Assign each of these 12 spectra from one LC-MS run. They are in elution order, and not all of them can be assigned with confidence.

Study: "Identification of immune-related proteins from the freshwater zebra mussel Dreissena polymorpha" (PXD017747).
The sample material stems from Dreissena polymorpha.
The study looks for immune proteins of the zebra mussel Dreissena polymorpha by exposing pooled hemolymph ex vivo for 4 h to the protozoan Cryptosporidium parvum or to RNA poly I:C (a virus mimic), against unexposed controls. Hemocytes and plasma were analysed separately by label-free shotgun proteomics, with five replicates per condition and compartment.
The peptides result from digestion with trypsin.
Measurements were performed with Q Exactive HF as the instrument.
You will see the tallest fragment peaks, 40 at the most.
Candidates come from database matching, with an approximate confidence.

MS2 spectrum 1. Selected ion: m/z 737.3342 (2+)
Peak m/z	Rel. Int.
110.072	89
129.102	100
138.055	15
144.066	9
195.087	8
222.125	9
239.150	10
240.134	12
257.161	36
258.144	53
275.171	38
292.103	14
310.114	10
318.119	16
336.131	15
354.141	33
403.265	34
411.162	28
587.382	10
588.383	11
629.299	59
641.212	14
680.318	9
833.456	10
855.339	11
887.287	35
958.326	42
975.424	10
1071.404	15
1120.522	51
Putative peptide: DTHGDDMDALKQK 99%
PTMs: none
Error: -1.8 ppm
Protein match: Superoxide dismutase copper/zinc binding domain-containing protein (DPMN_117744, A0A9D4JL19)
Protein positions: 43-55
Species: Dreissena polymorpha
Labelled peaks:
* 275.171 = y2
* 403.265 = y3
* 587.382 = y5
* 833.456 = y7
* 1120.522 = y10
* 629.299 = y11++
* 354.141 = b3
* 411.162 = b4
* 641.212 = b6
* 887.287 = b8
* 958.326 = b9
* 1071.404 = b10
* 129.102 = y1-H2O
* 257.161 = y2-H2O
* 258.144 = y2-NH3
* 336.131 = b3-H2O
* 195.087 = internal HG
* 310.114 = internal HGD
* 110.072 = imm. H

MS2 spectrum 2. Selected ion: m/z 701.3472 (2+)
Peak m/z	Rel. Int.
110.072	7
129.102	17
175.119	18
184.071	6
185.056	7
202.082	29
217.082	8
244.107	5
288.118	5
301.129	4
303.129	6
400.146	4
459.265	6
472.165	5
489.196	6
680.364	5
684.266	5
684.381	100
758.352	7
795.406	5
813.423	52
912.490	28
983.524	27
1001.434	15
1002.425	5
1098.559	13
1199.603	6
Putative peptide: SNTDKYLAM(+15.99)SVR via the M+1 peak 90%
PTMs: oxidation on M9
Protein match: NACHT domain-containing protein (DPMN_194741, A0A9D3Y5J9)
Protein positions: 1372-1383
Species: Dreissena polymorpha
Labelled peaks:
* 175.119 = y1
* 983.524 = y8
* 1098.559 = y9
* 1199.603 = y10
* 202.082 = b2
* 303.129 = b3
* 184.071 = b2-H2O
* 185.056 = b2-NH3
* 400.146 = b4-H2O

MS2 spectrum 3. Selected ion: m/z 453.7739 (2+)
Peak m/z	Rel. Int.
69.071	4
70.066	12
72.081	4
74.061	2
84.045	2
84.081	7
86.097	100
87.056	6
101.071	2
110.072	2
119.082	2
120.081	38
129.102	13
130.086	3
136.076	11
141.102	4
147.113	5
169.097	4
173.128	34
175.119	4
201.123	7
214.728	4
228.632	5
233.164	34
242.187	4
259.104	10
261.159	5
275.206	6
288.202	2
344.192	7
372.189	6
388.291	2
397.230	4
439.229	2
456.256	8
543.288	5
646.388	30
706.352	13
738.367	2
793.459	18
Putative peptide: (+43.01)-ASGFLLKK 35%; or DKQFLKK 5%
More than one peptide fits the precursor and some of the fragments.
Labelled peaks (best match):
* 147.113 = y1
* 275.206 = y2
* 388.291 = y3
* 259.104 = b3
* 129.102 = y1-H2O
* 130.086 = y1-NH3
* 87.056 = a1
* 84.081 = imm. K-NH3
* 86.097 = imm. L/I
* 120.081 = imm. F

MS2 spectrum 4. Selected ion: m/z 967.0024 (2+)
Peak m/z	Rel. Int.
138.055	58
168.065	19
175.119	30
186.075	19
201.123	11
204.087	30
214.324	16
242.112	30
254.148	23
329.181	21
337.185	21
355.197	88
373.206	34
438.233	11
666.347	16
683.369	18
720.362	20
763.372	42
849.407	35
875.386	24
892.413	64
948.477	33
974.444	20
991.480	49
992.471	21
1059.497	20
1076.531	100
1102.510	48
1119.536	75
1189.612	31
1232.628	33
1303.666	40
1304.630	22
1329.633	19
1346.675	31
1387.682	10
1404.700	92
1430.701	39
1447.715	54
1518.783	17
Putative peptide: LSATITNIQVESSENK(+43.01)R 85%
PTMs: carbamylation on K16
Error: -0.5 ppm
Protein match: MIB/HERC2 domain-containing protein (DPMN_077952, A0A9D3YQA5)
Protein positions: 112-128
Species: Dreissena polymorpha
Labelled peaks:
* 175.119 = y1
* 763.372 = y6
* 892.413 = y7
* 991.480 = y8
* 1119.536 = y9
* 1232.628 = y10
* 1346.675 = y11
* 1447.715 = y12
* 201.123 = b2
* 373.206 = b4
* 875.386 = y7-NH3
* 974.444 = y8-NH3
* 1102.510 = y9-NH3
* 1329.633 = y11-NH3
* 1430.701 = y12-NH3
* 254.148 = b3-H2O
* 355.197 = b4-H2O
* 683.369 = b7-H2O
* 329.181 = internal ITN

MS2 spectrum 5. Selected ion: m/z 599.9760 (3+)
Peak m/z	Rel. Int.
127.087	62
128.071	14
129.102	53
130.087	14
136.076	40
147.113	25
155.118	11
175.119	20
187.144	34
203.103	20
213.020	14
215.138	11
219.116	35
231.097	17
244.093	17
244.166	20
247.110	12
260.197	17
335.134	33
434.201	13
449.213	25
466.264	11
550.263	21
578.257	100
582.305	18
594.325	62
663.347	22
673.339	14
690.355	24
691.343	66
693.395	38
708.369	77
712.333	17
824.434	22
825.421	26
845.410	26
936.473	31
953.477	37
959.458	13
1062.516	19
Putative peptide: RYEEIK(+43.01)NEVGNYIK 90%
PTMs: carbamylation on K6
Error: +0.3 ppm
Labelled peaks:
* 147.113 = y1
* 260.197 = y2
* 594.325 = y5
* 693.395 = y6
* 936.473 = y8
* 449.213 = b3
* 578.257 = b4
* 691.343 = b5
* 129.102 = y1-H2O
* 130.087 = y1-NH3
* 673.339 = b5-H2O
* 845.410 = b6-NH3
* 959.458 = b7-NH3
* 550.263 = a4
* 663.347 = a5
* 244.093 = internal NE
* 335.134 = internal GNY
* 434.201 = internal VGNY
* 136.076 = imm. Y

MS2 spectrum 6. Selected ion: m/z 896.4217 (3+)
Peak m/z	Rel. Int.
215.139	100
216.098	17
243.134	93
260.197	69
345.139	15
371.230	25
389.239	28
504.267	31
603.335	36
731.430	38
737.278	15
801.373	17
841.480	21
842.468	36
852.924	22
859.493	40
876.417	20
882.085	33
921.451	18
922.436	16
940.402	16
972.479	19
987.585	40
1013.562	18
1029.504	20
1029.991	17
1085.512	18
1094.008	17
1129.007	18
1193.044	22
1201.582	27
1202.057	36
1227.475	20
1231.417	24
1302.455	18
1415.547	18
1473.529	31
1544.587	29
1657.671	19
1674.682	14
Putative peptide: LESQEDTHGDDMDALK(+43.01)QKVDELK 70%
Labelled peaks:
* 260.197 = y2
* 389.239 = y3
* 504.267 = y4
* 603.335 = y5
* 731.430 = y6
* 859.493 = y7
* 243.134 = b2
* 940.402 = b8
* 1227.475 = b11
* 737.278 = b13++
* 1544.587 = b14
* 1657.671 = b15
* 371.230 = y3-H2O
* 841.480 = y7-H2O
* 842.468 = y7-NH3
* 1013.562 = y8-NH3
* 215.139 = a2
* 216.098 = internal SQ
* 345.139 = internal ESQ

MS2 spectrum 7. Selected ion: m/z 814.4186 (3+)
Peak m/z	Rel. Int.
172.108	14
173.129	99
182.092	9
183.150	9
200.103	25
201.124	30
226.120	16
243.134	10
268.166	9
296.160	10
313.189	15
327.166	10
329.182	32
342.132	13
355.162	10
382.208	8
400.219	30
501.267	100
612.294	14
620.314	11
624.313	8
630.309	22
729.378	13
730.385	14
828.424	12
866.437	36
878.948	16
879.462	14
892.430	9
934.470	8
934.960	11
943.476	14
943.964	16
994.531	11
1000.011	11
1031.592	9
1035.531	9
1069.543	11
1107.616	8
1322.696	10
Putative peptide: IANTVTGN(+0.98)KQRVLSEFEEFEK via the M+1 peak 40%; or IANTVTGNKQ(+0.98)RVLSEFEEFEK via the M+1 peak 15%
Labelled peaks (best match):
* 892.430 = y14++
* 400.219 = b4
* 382.208 = b4-H2O

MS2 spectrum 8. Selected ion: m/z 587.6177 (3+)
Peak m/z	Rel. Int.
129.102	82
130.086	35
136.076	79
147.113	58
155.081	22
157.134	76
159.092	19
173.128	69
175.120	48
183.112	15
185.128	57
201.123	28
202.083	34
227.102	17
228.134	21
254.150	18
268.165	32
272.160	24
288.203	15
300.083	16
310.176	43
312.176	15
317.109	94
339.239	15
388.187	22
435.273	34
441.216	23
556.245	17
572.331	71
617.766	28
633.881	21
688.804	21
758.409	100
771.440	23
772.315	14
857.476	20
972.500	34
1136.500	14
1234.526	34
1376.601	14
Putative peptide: LATVAAPELTTDDMYK, carrying a sodium ion in place of a proton (+21.982 Da) at an undetermined site 90%
Protein match: Uncharacterized protein (DPMN_026950, A0A9D4RET4)
Protein positions: 104-119
Species: Dreissena polymorpha
Labelled peaks:
* 147.113 = y1
* 310.176 = y2
* 441.216 = y3
* 556.245 = y4
* 772.315 = y6
* 1234.526 = y10
* 617.766 = y10++
* 1376.601 = y12
* 688.804 = y12++
* 185.128 = b2
* 129.102 = y1-H2O
* 130.086 = y1-NH3
* 268.165 = b3-H2O
* 157.134 = a2
* 254.150 = internal ATV-H2O
* 272.160 = internal ATV
* 136.076 = imm. Y

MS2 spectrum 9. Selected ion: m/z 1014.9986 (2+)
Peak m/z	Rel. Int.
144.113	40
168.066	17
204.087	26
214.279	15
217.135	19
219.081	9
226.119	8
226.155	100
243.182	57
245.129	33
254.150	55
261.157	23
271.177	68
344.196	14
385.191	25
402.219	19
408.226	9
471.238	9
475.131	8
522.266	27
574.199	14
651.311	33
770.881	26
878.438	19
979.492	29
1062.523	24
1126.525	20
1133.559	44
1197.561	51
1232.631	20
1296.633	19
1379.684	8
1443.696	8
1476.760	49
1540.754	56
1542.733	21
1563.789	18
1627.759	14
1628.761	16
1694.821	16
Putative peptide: K(+43.01)VMSPFVAM(+15.99)TNIENFNK 90%
PTMs: carbamylation on K1 and oxidation on M9
Error: +0.9 ppm
Protein match: Calponin-homology (CH) domain-containing protein (DPMN_010357, A0A9D4S1G5)
Protein positions: 90-106
Species: Dreissena polymorpha
Labelled peaks:
* 261.157 = y2
* 408.226 = y3
* 522.266 = y4
* 651.311 = y5
* 878.438 = y7
* 979.492 = y8
* 1126.525 = y9
* 1197.561 = y10
* 1296.633 = y11
* 1443.696 = y12
* 1540.754 = y13
* 770.881 = y13++
* 271.177 = b2
* 402.219 = b3
* 1062.523 = y9-CH4SO
* 1232.631 = y11-CH4SO
* 1476.760 = y13-CH4SO
* 1563.789 = y14-CH4SO
* 1694.821 = y15-CH4SO
* 254.150 = b2-NH3
* 385.191 = b3-NH3
* 471.238 = b4-H2O
* 1133.559 = b10-H2O
* 144.113 = a1
* 243.182 = a2
* 217.135 = internal PF-CO
* 219.081 = internal MS
* 245.129 = internal PF
* 344.196 = internal PFV

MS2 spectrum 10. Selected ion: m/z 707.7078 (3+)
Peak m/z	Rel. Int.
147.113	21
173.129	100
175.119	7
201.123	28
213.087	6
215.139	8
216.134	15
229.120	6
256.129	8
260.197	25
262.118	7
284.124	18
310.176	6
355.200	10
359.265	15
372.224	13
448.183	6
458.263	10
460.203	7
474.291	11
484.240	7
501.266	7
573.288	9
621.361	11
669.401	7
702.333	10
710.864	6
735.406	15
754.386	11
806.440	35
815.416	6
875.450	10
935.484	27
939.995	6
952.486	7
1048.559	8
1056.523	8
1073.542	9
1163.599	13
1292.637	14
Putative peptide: SLK(+43.01)EISKEDLEANFDVIK 90%
PTMs: carbamylation on K3
Error: +0.7 ppm
Protein match: Uncharacterized protein (DPMN_026951, A0A9D4LUD5)
Protein positions: 123-140
Species: Dreissena polymorpha
Labelled peaks:
* 147.113 = y1
* 260.197 = y2
* 359.265 = y3
* 474.291 = y4
* 621.361 = y5
* 735.406 = y6
* 806.440 = y7
* 935.484 = y8
* 1048.559 = y9
* 1163.599 = y10
* 1292.637 = y11
* 710.864 = y12++
* 754.386 = y13++
* 875.450 = y15++
* 201.123 = b2
* 372.224 = b3
* 501.266 = b4
* 1073.542 = b9
* 952.486 = y16-NH3++
* 355.200 = b3-NH3
* 484.240 = b4-NH3
* 1056.523 = b9-NH3
* 815.416 = b14-H2O++
* 173.129 = a2
* 216.134 = internal SK
* 229.120 = internal DL
* 262.118 = internal NF
* 448.183 = internal ANFD
* 458.263 = internal EISK
* 460.203 = internal SKED

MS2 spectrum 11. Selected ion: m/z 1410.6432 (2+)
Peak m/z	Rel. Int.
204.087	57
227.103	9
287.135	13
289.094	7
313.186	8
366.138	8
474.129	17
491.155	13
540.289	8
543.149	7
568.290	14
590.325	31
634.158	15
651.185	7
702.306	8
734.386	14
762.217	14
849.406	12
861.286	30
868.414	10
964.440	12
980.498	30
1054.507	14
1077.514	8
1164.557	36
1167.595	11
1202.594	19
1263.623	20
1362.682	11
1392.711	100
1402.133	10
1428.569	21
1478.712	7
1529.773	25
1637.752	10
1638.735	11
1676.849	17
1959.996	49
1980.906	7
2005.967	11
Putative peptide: C(+39.99)GTDGC(+57.02)QVPSVFHPQLSVYDISSQR 70%
Labelled peaks:
* 590.325 = y5
* 868.414 = y7
* 1054.507 = y9
* 1167.595 = y10
* 1392.711 = y12
* 1529.773 = y13
* 1676.849 = y14
* 1959.996 = y17
* 980.498 = y17++
* 1202.594 = y21++
* 474.129 = b5
* 634.158 = b6
* 762.217 = b7
* 861.286 = b8
* 1428.569 = b13
* 1402.133 = precursor-NH3++
* 289.094 = internal C(+57.02)Q
* 568.290 = internal PSVFH

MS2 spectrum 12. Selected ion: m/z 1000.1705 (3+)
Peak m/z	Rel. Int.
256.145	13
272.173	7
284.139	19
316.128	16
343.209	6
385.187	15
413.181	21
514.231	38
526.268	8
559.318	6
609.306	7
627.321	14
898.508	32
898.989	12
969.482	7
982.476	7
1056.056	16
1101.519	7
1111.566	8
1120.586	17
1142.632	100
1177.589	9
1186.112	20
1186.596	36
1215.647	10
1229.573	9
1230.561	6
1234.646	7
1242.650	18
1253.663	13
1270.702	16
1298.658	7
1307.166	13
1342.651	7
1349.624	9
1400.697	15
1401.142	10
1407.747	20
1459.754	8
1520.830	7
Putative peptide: TPWEIMESLDFQLHQPFPNKGVLDR via the M+1 peak 99%
PTMs: none
Protein match: Aminopeptidase (DPMN_193970, A0A9D3Y1E4)
Protein positions: 866-890
Species: Dreissena polymorpha
Labelled peaks:
* 559.318 = y5
* 898.508 = y8
* 1142.632 = y10
* 1270.702 = y11
* 1407.747 = y12
* 1520.830 = y13
* 1056.056 = y18++
* 1120.586 = y19++
* 1186.112 = y20++
* 1242.650 = y21++
* 1307.166 = y22++
* 385.187 = b3
* 514.231 = b4
* 627.321 = b5
* 1349.624 = b11
* 1253.663 = y11-NH3
* 1111.566 = y19-H2O++
* 1177.589 = y20-NH3++
* 1298.658 = y22-NH3++
* 609.306 = b5-H2O
* 256.145 = internal PW-CO
* 284.139 = internal PW
* 316.128 = internal WE
* 413.181 = internal PWE
* 526.268 = internal PWEI